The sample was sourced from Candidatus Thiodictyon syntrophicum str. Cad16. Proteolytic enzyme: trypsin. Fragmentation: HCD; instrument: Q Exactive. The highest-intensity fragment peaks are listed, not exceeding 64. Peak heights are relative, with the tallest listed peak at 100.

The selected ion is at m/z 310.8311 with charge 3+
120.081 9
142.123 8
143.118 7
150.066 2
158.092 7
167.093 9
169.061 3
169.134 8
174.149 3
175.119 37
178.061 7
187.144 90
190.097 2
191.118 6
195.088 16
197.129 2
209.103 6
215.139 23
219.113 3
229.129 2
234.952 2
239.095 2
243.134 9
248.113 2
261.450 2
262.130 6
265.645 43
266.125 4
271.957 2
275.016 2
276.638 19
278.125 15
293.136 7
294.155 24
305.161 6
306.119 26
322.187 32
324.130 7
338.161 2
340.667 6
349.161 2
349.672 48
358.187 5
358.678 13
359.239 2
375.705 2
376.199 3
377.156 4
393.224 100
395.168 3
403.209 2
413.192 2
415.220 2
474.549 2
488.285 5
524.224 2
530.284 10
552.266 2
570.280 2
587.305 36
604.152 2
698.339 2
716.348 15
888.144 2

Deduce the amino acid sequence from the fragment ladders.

Precursor neutral mass is 929.471 Da (m/z 310.8311, charge state 3+).

y ions, from the C-terminus, starting at water plus a proton (19.018):
y1 175.119: +156.101 = R
y2 322.187: +147.068 = F
y3 393.224: +71.037 = A
y4 530.284: +137.060 = H
y5 587.305: +57.021 = G
y6 716.348: +129.043 = E
Subtracting the last y ion from MH+: 214.13 = a mass that would fit L/I + T

These singly charged ions give only part of the sequence: [gap 214.13]EGHAFR.

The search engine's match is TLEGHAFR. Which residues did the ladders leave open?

214.13: TL, 214.132 by calculation
Calculated mass 929.472 Da; observed 929.471 Da.

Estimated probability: 0.99
Identified fragments:
| m/z | ion |
|---|---|
| 393.224 | y3 |
| 187.144 | a2 |
| 349.672 | y6-H2O++ |
| 265.645 | y4++ |
| 175.119 | y1 |
| 587.305 | y5 |
| 322.187 | y2 |
| 306.119 | int. EGH-H2O |
| 294.155 | y5++ |
| 215.139 | b2 |
| 195.088 | int. GH |
| 716.348 | y6 |
| 358.678 | y6++ |
| 530.284 | y4 |
| 120.081 | F immonium |
| 243.134 | int. LE |
| 167.093 | int. GH-CO |
| 324.130 | int. EGH |
| 158.092 | y1-NH3 |
| 191.118 | int. AF-CO |
| 209.103 | int. HA |
| 266.125 | int. GHA |
| 219.113 | int. AF |
| 395.168 | int. EGHA |
| 376.199 | y3-NH3 |
| 698.339 | y6-H2O |
| 415.220 | y7++ |
| 570.280 | y5-NH3 |
| 197.129 | b2-H2O |
| 413.192 | int. GHAF |